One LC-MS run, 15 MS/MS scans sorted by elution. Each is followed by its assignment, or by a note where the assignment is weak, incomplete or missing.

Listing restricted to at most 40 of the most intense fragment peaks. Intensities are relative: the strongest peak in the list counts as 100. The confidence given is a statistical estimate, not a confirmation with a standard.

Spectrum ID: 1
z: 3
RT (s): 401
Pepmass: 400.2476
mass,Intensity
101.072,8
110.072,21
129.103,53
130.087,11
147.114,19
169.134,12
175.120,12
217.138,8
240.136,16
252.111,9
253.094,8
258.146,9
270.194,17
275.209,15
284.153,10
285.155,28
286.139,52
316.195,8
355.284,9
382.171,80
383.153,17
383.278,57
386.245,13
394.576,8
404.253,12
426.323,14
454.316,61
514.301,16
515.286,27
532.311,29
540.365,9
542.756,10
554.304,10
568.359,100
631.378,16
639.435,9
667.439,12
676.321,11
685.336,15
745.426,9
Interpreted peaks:
ion	m/z
y1 +K	147.114
y2 +K	275.209
y3 +E	404.253
y4 +Q	532.311
y5 +V	631.378
y5++	316.195
y6 +N	745.426
b2 +RL	270.194
b3 +L	383.278
b4 +A	454.316
b5 +N	568.359
y1-H2O	129.103
y1-NH3	130.087
y3-H2O	386.245
y4-H2O	514.301
y4-NH3	515.286
y4-NH3++	258.146
a3	355.284
a4	426.323
a5	540.365
precursor-NH3+++	394.576
int. ANV	285.155
imm. Q	101.072
Ranking:
1. RLLANVQEKK, probability 99%

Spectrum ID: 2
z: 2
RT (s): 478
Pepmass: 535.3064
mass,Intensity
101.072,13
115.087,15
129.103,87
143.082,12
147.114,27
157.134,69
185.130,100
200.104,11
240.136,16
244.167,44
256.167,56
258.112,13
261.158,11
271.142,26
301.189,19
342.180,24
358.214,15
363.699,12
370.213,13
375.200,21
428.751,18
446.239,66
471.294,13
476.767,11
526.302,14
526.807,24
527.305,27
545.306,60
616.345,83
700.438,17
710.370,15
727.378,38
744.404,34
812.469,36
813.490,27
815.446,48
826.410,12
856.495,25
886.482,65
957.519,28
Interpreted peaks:
ion	m/z
y1 +K	147.114
y2 +P	244.167
y3 +N	358.214
y4 +L	471.294
y7 +NNL	812.469
y1-H2O	129.103
b2-H2O	240.136
precursor-H2O++	526.302
Ranking:
1. EKNNLLNPK, probability 90%

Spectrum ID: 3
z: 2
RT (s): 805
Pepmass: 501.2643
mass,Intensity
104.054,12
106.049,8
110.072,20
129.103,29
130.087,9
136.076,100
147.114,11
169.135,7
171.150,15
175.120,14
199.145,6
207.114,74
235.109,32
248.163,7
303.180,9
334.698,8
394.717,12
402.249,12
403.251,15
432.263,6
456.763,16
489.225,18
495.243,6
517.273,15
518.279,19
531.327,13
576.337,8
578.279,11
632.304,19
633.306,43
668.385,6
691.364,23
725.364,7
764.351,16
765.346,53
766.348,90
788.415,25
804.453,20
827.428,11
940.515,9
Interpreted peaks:
ion	m/z
y1 +R	175.120
y4 +AVS	432.263
y5 +V	531.327
y6 +H	668.385
y6++	334.698
a2	235.109
imm. H	110.072
Ranking:
1. DFAHVAVSR, probability 90%

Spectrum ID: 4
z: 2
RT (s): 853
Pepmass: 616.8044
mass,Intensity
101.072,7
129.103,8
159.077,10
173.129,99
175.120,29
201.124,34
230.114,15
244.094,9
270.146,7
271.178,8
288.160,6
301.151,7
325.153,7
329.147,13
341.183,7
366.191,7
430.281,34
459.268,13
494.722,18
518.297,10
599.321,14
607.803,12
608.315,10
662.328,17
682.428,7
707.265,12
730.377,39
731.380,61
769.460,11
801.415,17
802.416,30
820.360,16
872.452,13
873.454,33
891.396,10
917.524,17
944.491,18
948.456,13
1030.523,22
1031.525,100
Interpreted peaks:
ion	m/z
y1 +R	175.120
y6	662.328
y10	948.456
b4-NH3	325.153
a1	101.072
precursor-H2O++	607.803
Ranking:
1. QGVGASAPGEFGR, probability 90%
Likely also present: TVSAAAPDLTER/2 at m/z 615.82, with b2 201.124, y4 518.297, y6 730.377, y7 801.415, y8 872.452, y10 1030.523

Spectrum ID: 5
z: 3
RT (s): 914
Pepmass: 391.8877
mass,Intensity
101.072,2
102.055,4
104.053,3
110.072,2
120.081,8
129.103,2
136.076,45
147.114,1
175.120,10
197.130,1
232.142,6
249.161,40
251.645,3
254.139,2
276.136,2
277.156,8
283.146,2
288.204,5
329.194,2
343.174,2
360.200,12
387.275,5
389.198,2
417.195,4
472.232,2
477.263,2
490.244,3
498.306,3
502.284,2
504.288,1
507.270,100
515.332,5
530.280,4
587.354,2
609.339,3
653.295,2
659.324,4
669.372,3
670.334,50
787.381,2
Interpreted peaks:
ion	m/z
y1 +R	175.120
y2 +I	288.204
y3 +V	387.275
y4 +Q	515.332
b3 +MRE	417.195
b4 +I	530.280
b5 +E	659.324
b6 +Q	787.381
y4-NH3	498.306
a3	389.198
a4	502.284
imm. Q	101.072
imm. E	102.055
imm. M	104.053
Ranking:
1. MREIEQVIR, probability 90%

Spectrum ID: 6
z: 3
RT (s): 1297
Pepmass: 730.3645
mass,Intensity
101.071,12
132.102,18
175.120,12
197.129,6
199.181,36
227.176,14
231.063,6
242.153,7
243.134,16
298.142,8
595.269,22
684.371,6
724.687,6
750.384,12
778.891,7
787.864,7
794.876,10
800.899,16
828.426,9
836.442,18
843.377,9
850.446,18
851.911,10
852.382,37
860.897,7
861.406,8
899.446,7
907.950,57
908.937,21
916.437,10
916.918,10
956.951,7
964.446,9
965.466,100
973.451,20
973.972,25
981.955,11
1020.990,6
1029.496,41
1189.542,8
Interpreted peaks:
ion	m/z
y1 +L	132.102
y17++	981.955
b2 +LL	227.176
b6	684.371
b13++	750.384
b14++ +T	800.899
b15++ +V	850.446
b16++ +D	907.950
b17++ +D	965.466
b18++ +Q	1029.496
y2-H2O	242.153
y2-NH3	243.134
y17-NH3++	973.451
b17-NH3++	956.951
b18-NH3++	1020.990
a2	199.181
precursor-NH3+++	724.687
int. DD	231.063
imm. Q	101.071
Ranking:
1. LLEGRDQSTIDRDTVDDQL, probability 99%

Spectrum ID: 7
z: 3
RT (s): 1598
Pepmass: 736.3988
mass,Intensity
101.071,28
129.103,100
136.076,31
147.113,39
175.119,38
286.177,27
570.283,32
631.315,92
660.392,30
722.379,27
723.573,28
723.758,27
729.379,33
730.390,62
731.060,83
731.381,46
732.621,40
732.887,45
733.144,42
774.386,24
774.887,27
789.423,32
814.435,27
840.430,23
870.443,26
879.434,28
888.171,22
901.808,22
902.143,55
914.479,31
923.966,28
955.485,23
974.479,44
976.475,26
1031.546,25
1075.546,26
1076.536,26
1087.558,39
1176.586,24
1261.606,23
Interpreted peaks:
ion	m/z
y1 +K	147.113
y6	660.392
y7 +E	789.423
y9 +NK	1031.546
b10	976.475
b11 +V	1075.546
b12 +T	1176.586
b15++ +NKE	774.386
b18++ +IAD	923.966
b19++ +T	974.479
y1-H2O	129.103
precursor-H2O+++	730.390
b15++ isotope	774.887
Ranking:
1. TGEAGRLFGSVTNKEIADTLK, probability 90%

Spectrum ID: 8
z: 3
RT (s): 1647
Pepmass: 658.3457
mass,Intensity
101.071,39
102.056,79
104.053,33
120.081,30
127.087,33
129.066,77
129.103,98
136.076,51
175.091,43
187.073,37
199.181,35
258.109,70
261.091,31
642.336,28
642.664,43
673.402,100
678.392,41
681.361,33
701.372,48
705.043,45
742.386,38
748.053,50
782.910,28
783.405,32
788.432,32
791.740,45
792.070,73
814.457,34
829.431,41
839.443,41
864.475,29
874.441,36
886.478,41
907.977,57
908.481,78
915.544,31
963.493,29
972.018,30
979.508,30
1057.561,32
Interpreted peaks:
ion	m/z
y5	678.392
y6 +W	864.475
y7 +D	979.508
y14++	829.431
y1-H2O	129.103
a2	175.091
imm. M	104.053
imm. F	120.081
Ranking:
1. AMLDHLGAGKDWFLDRK, probability 90%

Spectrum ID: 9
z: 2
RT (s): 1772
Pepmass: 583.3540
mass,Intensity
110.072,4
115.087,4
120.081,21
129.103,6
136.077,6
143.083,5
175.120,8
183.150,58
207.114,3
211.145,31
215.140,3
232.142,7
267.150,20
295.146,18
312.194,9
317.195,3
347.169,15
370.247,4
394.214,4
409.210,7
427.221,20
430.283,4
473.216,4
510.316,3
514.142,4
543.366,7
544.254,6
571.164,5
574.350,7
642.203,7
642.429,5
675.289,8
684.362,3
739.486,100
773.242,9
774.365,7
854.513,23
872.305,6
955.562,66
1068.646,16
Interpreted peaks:
ion	m/z
b2 +TL	215.140
y1-H2O	129.103
b8-H2O	854.513
precursor-H2O++	574.350
imm. F	120.081
Ranking:
1. TLLNIAFVFK, probability 60%

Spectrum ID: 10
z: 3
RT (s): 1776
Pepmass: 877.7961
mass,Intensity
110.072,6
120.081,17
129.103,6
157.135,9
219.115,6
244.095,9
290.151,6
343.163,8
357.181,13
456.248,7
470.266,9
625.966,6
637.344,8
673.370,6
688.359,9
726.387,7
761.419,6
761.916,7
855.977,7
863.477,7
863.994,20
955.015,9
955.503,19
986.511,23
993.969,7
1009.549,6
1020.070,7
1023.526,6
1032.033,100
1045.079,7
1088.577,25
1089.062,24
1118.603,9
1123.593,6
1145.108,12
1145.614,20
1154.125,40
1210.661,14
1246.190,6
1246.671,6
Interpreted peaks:
ion	m/z
y13++	761.419
y18++	1032.033
y19++ +L	1088.577
y20++ +L	1145.108
b4	343.163
b5 +L	456.248
b18++	955.503
y12-H2O++	688.359
y18-NH3++	1023.526
int. DGA	244.095
int. FAA	290.151
int. DGAL	357.181
imm. F	120.081
y13++ isotope	761.916
y20++ isotope	1145.614
Ranking:
1. VDGALLPLSEDKLSRTDVEEFAAR, probability 60%

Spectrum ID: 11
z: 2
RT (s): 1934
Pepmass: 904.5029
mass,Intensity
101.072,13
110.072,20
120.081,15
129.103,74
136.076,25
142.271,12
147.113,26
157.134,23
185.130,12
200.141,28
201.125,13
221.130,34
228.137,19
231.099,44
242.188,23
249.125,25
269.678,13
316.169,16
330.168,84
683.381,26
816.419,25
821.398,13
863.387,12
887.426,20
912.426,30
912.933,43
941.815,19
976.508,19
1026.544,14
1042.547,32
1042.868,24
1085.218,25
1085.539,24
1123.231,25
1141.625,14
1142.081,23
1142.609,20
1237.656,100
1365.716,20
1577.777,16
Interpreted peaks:
ion	m/z
y1 +K	147.113
y10	1237.656
y11++ +K	683.381
b2 +TE	231.099
b3 +V	330.168
y1-H2O	129.103
imm. Q	101.072
imm. F	120.081
imm. Y	136.076
Ranking:
1. TEVIKPEEALYLFQK, probability 90%

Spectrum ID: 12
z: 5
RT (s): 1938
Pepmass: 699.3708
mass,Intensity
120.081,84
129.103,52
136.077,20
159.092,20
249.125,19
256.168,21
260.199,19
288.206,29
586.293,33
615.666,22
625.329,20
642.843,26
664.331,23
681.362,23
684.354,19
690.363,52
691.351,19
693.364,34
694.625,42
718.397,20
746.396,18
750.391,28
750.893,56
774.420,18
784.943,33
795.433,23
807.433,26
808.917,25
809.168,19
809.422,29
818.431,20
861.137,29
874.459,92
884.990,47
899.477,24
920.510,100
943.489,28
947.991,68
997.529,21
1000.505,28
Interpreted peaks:
ion	m/z
y2 +IR	288.206
y8	943.489
y10++ +NN	586.293
y11++ +I	642.843
y12++ +T	693.364
y13++ +N	750.391
b11++	690.363
b13++ +PA	774.420
b15++ +AE	874.459
b16++ +F	947.991
b17++ +V	997.529
y12-H2O++	684.354
y18-NH3++	1000.505
b11-H2O++	681.362
imm. F	120.081
Ranking:
1. FKDKELDFSRIPAAEFVNTINNPAM(ox)KPDIR, probability 90%

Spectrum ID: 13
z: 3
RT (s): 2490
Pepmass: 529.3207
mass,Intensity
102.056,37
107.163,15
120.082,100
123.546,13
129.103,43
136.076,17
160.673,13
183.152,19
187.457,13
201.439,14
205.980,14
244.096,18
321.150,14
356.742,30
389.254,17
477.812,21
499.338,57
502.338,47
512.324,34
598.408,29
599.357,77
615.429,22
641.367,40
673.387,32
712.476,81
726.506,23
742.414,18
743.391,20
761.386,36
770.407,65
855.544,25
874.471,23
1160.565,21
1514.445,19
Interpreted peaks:
ion	m/z
y3 +TLR	389.254
y4 +L	502.338
y5 +L	615.429
y6 +P	712.476
y6++	356.742
b7	761.386
b8 +L	874.471
b11++ +PLL	599.357
b12-NH3++	641.367
imm. E	102.056
imm. F	120.082
Ranking:
1. ADEKGFLLPLLTLR, probability 90%
Likely also present: LRLEEEFGGEVEKVPVKR/4 at m/z 529.30, with y4 499.338, b4 512.324, y5 598.408, y6 726.506, b6 770.407, y7 855.544, b10 1160.565

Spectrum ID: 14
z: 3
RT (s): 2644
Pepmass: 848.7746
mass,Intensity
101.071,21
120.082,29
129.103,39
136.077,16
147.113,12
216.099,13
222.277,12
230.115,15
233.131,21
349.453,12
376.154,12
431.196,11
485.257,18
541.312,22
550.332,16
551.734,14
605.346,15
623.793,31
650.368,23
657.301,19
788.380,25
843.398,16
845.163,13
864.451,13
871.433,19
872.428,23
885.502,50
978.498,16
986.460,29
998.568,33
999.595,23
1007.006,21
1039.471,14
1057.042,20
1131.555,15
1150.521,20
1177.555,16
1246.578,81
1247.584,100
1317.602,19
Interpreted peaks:
ion	m/z
y3 +YFR	485.257
y5 +GD	657.301
y7 +TL	871.433
y8 +D	986.460
y10 +PY	1246.578
y10++	623.793
b9	885.502
b11-H2O++	541.312
b12-H2O++	605.346
int. TQ	230.115
int. PYD	376.154
imm. Q	101.071
imm. F	120.082
imm. Y	136.077
y10 isotope	1247.584
Ranking:
1. RGFPLSLGGLTQAPYDTLGDYFR, probability 90%

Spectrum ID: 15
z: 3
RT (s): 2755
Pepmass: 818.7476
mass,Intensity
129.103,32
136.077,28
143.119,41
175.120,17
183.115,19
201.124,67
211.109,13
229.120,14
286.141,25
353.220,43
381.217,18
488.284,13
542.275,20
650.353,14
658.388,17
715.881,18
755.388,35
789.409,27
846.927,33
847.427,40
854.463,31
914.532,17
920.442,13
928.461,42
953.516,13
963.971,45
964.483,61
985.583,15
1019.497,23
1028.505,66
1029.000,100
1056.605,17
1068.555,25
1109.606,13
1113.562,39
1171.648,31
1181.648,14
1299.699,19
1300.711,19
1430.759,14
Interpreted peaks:
ion	m/z
y1 +R	175.120
y4 +ELA	488.284
y6 +AV	658.388
y8 +QK	914.532
y9 +A	985.583
y10 +A	1056.605
y11 +D	1171.648
y12 +Q	1299.699
y12++	650.353
y13 +M	1430.759
y13++	715.881
y14++ +F	789.409
y15++ +D	846.927
y16++ +Y	928.461
y17++ +A	963.971
y18++ +E	1028.505
y20++ +GI	1113.562
b2 +EV	229.120
b3 +G	286.141
y18-H2O++	1019.497
b2-H2O	211.109
b4-H2O	381.217
a2	201.124
imm. Y	136.077
y15++ isotope	847.427
y18++ isotope	1029.000
y12 isotope	1300.711
Ranking:
1. EVGIEAYDFMQDAAQKAVELAR, probability 99%

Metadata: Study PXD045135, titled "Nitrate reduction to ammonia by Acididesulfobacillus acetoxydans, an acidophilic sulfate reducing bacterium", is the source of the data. Origin (species): Acididesulfobacillus acetoxydans. The digest was prepared with trypsin. The instrument was Orbitrap Exploris 480, and the fragmentation method was HCD.